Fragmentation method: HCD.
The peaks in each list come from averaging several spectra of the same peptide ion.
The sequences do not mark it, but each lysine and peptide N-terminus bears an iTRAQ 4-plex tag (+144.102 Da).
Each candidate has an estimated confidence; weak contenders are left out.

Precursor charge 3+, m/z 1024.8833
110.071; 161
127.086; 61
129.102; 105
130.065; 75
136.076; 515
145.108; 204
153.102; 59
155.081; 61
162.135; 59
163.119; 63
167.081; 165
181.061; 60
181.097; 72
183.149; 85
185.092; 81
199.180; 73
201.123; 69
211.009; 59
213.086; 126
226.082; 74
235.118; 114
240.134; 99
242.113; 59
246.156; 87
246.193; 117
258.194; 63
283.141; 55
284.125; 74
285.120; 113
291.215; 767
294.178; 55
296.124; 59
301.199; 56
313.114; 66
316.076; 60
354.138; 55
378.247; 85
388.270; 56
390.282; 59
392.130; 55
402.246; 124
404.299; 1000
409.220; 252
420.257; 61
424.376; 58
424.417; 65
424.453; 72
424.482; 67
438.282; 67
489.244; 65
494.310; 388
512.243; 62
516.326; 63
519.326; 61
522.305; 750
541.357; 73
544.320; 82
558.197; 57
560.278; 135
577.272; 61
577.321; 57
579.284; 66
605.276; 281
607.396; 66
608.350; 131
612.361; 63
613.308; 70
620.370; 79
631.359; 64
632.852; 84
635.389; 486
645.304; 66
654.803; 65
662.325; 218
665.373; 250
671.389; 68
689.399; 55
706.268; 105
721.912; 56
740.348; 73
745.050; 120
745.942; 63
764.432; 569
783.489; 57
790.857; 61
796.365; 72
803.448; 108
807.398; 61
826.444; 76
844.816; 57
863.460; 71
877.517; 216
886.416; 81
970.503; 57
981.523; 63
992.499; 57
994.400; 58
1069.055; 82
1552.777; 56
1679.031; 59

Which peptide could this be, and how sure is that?
- TYILELPTYNDDIIKENETDLK (99%)

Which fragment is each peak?
* 136.076 = immonium Y
* 145.108 = whole tag
* 246.156 = b1
* 291.215 = y1
* 402.246 = KE internal
* 404.299 = y2
* 409.220 = b2
* 494.310 = a3
* 519.326 = y3
* 522.305 = b3
* 607.396 = a4
* 620.370 = y4
* 632.852 = y8(2+)
* 635.389 = b4
* 689.399 = y9(2+)
* 706.268 = PTYNDD internal
* 745.942 = y10(2+)
* 764.432 = b5
* 803.448 = y11(2+)
* 863.460 = y6
* 877.517 = b6
* 992.499 = y7

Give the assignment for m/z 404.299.
The peak at m/z 404.299 is the ion y2, which here means the last 2 residues (LK), charge 1+.

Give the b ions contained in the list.
b1, b2, b3, b4, b5 and b6.